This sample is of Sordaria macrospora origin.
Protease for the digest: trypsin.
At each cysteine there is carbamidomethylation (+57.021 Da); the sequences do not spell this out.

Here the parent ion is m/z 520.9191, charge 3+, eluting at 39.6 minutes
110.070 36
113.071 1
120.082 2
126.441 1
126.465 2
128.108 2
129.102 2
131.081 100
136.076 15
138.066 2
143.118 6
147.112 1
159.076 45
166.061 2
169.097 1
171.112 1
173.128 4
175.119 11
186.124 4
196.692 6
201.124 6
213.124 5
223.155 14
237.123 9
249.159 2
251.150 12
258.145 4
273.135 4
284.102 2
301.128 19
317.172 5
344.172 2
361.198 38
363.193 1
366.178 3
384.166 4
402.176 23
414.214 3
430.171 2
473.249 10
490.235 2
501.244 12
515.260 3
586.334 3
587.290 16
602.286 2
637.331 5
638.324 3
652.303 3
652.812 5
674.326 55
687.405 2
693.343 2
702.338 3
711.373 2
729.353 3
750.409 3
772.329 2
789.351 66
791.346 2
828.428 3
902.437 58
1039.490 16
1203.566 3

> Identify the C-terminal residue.
Residue: arginine (R).

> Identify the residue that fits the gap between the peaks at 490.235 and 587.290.
gap=97.055; residue=proline (P); residue mass=97.053

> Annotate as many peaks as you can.
110.070: imm. H, 131.081: a_2+, 136.076: imm. Y, 143.118: int AV-CO, 159.076: b_2+, 171.112: int AV, 173.128: int VT-CO, 175.119: y_1+, 201.124: int VT, 223.155: int HI-CO, 251.150: int HI, 258.145: b_3+, 273.135: int YH-CO, 301.128: int YH, 344.172: y_2-NH3+, 361.198: y_2+, 366.178: int HID, 384.166: int TYH-H2O, 402.176: int TYH, 414.214: int YHI, 490.235: y_3+, 501.244: int VTYH, 515.260: int TYHI, 587.290: y_4+, 652.303: y_10++, 674.326: y_5+, 772.329: y_6-NH3+, 789.351: y_6+, 902.437: y_7+, 1039.490: y_8+

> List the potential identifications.
SAVTYHIDSPEWR, firm

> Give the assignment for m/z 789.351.
What appears at m/z 789.351 is y_6+, namely the last 6 residues (DSPEWR), charge 1+.

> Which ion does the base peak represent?
m/z 131.081 is identified as a_2+, representing the first 2 residues (SA), charge 1+, minus CO.

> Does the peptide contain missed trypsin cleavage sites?
None.